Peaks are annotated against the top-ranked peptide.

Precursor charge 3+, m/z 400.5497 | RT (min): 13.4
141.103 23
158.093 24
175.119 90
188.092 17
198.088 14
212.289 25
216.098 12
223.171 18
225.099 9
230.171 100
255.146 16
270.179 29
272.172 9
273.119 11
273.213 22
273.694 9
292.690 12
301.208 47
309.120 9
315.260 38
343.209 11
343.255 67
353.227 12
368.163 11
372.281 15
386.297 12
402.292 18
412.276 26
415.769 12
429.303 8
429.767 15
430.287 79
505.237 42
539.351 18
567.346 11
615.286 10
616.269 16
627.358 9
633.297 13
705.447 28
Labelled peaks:
mz,ion
230.17,whole tag
175.12,y_1
430.29,b_2
343.26,b_1
505.24,y_4
315.26,a_1
412.28,b_2-H2O
158.09,y_1-NH3
539.35,a_3
402.29,a_2
616.27,y_5-NH3
198.09,QS-H2O internal
633.30,y_5
216.10,QS internal
567.35,b_3
273.12,y_2-NH3
615.29,y_5-H2O
225.10,SH internal
Leading candidate: [TMT6plex]-ISHQSQDR
Est. probability: 99%
Other possibilities: n/a
Share of listed intensity explained: 62%; Protein: 14 kDa phosphohistidine phosphatase (Phpt1, Q9DAK9); Neutral mass: 1198.627 Da

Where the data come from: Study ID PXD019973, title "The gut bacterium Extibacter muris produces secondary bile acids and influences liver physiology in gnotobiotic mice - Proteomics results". Taxonomy: Mus musculus. Sample conditions: material: liver. Proteolysis was carried out with trypsin. The mass spectrometer used for acquisition was Q Exactive HF.